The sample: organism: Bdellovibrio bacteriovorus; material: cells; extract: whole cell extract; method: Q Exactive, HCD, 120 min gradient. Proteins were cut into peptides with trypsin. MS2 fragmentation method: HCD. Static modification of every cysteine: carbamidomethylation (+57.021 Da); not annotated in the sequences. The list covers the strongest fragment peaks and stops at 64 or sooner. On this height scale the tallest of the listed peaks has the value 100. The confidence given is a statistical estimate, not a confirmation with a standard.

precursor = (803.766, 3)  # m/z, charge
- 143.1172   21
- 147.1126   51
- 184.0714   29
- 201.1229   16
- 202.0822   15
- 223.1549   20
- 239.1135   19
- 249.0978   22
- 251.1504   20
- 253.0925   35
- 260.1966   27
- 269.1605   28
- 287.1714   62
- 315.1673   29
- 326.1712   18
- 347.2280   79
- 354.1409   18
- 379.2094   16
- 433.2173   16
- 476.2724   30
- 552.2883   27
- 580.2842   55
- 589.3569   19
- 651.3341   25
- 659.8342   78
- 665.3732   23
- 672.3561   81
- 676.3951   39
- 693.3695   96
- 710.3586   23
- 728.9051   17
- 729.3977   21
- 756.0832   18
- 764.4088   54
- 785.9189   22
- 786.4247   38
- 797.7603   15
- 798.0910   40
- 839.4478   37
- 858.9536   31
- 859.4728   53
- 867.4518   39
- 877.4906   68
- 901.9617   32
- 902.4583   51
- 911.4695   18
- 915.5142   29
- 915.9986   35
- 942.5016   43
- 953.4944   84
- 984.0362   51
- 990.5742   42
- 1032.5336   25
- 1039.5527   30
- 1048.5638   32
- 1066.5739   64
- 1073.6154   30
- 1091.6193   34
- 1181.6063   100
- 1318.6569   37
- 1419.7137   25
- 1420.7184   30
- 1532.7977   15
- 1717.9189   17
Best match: GSGIQHIALLTHDINYSLESLK - 0.99
Molecular formula: C107H173N29O34; Calculated mass: 2408.2700 Da; Matched intensity: 87%; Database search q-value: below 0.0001; Source protein: 4-hydroxyphenylpyruvate dioxygenase (Bd3543, Q6MHJ8); Residues: 235-256; Order taken from the database: G1-G3
Peak labels:
- 143.1172   21 "?"
- 147.1126   51 "y1"
- 184.0714   29 "b3-H2O"
- 201.1229   16 "int(SL)"
- 202.0822   15 "b3"
- 223.1549   20 "int(HI-CO)"
- 239.1135   19 "int(TH)"
- 249.0978   22 "?"
- 251.1504   20 "int(HI)"
- 253.0925   35 "int(HD)"
- 260.1966   27 "y2"
- 269.1605   28 "?"
- 287.1714   62 "a4"
- 315.1673   29 "b4"
- 326.1712   18 "?"
- 347.2280   79 "y3"
- 354.1409   18 "int(THD)"
- 379.2094   16 "int(IQH)"
- 433.2173   16 "?"
- 476.2724   30 "y4"
- 552.2883   27 "a6"
- 580.2842   55 "b6"
- 589.3569   19 "y5"
- 651.3341   25 "?"
- 659.8342   78 "y11++"
- 665.3732   23 "a7"
- 672.3561   81 "b13++"
- 676.3951   39 "y6"
- 693.3695   96 "b7"
- 710.3586   23 "y12++"
- 728.9051   17 "b14++"
- 729.3977   21 "?"
- 756.0832   18 "?"
- 764.4088   54 "b8"
- 785.9189   22 "b15++"
- 786.4247   38 "b15++ isotope"
- 797.7603   15 "precursor-H2O+++"
- 798.0910   40 "precursor-NH3+++"
- 839.4478   37 "y7"
- 858.9536   31 "y15++"
- 859.4728   53 "b9-H2O"
- 867.4518   39 "b16++"
- 877.4906   68 "b9"
- 901.9617   32 "b17-H2O++"
- 902.4583   51 "b17-NH3++"
- 911.4695   18 "?"
- 915.5142   29 "y16++"
- 915.9986   35 "?"
- 942.5016   43 "?"
- 953.4944   84 "y8"
- 984.0362   51 "y17++"
- 990.5742   42 "b10"
- 1032.5336   25 "?"
- 1039.5527   30 "y18-NH3++"
- 1048.5638   32 "y9-H2O"
- 1066.5739   64 "y9"
- 1073.6154   30 "b11-H2O"
- 1091.6193   34 "b11"
- 1181.6063   100 "y10"
- 1318.6569   37 "y11"
- 1419.7137   25 "y12"
- 1420.7184   30 "y12 isotope"
- 1532.7977   15 "y13"
- 1717.9189   17 "?"